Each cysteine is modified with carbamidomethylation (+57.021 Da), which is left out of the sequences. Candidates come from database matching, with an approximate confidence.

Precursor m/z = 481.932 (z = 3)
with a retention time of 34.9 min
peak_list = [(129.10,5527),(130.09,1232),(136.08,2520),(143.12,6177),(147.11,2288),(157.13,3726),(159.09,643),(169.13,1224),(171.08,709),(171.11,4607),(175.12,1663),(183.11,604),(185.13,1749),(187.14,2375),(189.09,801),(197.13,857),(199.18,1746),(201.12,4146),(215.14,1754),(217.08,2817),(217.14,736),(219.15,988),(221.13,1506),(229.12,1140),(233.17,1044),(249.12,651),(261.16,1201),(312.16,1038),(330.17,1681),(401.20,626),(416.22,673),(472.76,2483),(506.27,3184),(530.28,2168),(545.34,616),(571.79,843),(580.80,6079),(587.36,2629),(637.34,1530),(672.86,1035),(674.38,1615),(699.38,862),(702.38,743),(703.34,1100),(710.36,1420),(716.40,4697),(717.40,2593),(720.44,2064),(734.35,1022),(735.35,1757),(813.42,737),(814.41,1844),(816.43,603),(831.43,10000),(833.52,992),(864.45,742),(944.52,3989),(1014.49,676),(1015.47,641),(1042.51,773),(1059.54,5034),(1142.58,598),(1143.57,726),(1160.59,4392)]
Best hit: VAITDIDEGRLNK
Confidence in the match: 0.99
Elemental formula: C61H106N18O22; Calculated monoisotopic mass: 1442.7729 Da; Share of listed intensity explained: 74%; Backbone bonds with an ion: 10 of 12; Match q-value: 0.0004
Matched peaks: {"y1": 147.11, "y2": 261.16, "y5": 587.36, "y6": 716.40, "y7": 831.43, "y7++": 416.22, "y8": 944.52, "y8++": 472.76, "y9": 1059.54, "y9++": 530.28, "y10": 1160.59, "y10++": 580.80, "y11++": 637.34, "y12++": 672.86, "b2": 171.11, "y1-H2O": 129.10, "y1-NH3": 130.09, "y6-NH3": 699.38, "y7-H2O": 813.42, "y7-NH3": 814.41, "y9-NH3": 1042.51, "y10-H2O": 1142.58, "y10-NH3": 1143.57, "y10-H2O++": 571.79, "a2": 143.12, "internal AI-CO": 157.13, "internal AI": 185.13, "internal IT-CO": 187.14, "internal TD-CO": 189.09, "internal IT-H2O": 197.13, "internal DI-CO": 201.12, "internal IT": 215.14, "internal TD": 217.08, "internal DI": 229.12, "internal ITD-H2O": 312.16, "internal ITD": 330.17, "internal AITD": 401.20}

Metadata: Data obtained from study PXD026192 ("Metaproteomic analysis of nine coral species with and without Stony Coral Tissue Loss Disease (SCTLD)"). Coral skeleton with tissue was lysed in 5% SDS by brushing and tip sonication, then reduced (DTT), alkylated (CAA) and trypsin-digested on micro S-traps; label-free bottom-up LC-MS/MS on an Orbitrap Fusion Lumos. Recorded for this sample: organism: Meandrina meandrites; material: coral nubbin (tissue with skeleton). Digest: trypsin. Spectrometer: Orbitrap Fusion Lumos.